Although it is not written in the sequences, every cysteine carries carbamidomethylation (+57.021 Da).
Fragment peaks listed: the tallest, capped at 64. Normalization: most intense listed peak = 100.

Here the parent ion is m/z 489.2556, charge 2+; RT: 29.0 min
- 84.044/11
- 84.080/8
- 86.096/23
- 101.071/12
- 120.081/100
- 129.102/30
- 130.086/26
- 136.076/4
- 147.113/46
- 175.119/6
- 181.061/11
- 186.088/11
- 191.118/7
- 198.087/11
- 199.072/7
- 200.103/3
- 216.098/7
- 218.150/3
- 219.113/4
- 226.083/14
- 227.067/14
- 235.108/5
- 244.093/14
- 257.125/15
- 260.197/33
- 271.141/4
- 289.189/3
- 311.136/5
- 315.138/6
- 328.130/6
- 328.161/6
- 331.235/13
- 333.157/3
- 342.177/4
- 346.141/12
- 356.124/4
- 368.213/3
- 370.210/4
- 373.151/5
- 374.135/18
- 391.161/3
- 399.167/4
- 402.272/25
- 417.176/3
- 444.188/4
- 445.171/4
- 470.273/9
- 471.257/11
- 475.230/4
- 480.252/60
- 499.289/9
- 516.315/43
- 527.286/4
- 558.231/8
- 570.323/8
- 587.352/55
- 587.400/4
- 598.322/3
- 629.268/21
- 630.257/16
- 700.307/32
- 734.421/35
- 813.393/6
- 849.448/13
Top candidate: QDFANAALK (prob. 99%)
Modified residues: none; Precursor error: -1.2 ppm; Matched intensity: 84%; Backbone bonds with an ion: 8 of 8; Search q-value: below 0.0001; Source protein: DNA primase (dnaG, A0AAD1BIS9); Location: 169-177; Neutral mass: 976.497 Da; Stretches of unproven order: none
Labelled peaks:
* 84.044 = imm(Q-NH3)
* 84.080 = imm(K-NH3)
* 86.096 = imm(L/I)
* 101.071 = a1
* 120.081 = imm(F)
* 129.102 = y1-H2O
* 130.086 = y1-NH3
* 147.113 = y1
* 186.088 = AN internal
* 191.118 = FA-CO internal
* 216.098 = a2
* 219.113 = FA internal
* 226.083 = b2-H2O
* 227.067 = b2-NH3
* 244.093 = b2
* 257.125 = ANA internal
* 260.197 = y2
* 328.161 = ANAA internal
* 331.235 = y3
* 333.157 = FAN internal
* 370.210 = NAAL internal
* 373.151 = b3-H2O
* 374.135 = b3-NH3
* 391.161 = b3
* 402.272 = y4
* 444.188 = b4-H2O
* 445.171 = b4-NH3
* 480.252 = precursor-H2O 2+
* 499.289 = y5-NH3
* 516.315 = y5
* 558.231 = b5-H2O
* 570.323 = y6-NH3
* 587.352 = y6
* 629.268 = b6-H2O
* 630.257 = b6-NH3
* 700.307 = b7-H2O
* 734.421 = y7
* 813.393 = b8-H2O
* 849.448 = y8

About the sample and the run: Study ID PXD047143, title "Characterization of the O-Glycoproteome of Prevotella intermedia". The sample derives from Prevotella intermedia ATCC 25611 = DSM 20706. Conditions of this sample: strain: ATCC 25611. Enzyme used for proteolysis: trypsin. Acquired on Orbitrap Fusion Lumos.